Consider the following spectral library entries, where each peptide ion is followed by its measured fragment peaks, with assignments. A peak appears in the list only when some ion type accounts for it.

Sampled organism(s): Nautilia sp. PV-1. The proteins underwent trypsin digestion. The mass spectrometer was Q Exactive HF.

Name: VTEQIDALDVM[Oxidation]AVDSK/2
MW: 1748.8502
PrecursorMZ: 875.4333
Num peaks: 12
183.113 25 b2-18
201.123 26 b2
258.107 38 EQ internal
349.171 32 y3
359.156 32 TEQ internal
458.225 35 b4
519.276 28 y5
880.402 31 y8
993.487 32 y9
1064.528 28 y10
1115.561 28 y11-64
1179.556 100 y11
Chance of being right: 0.99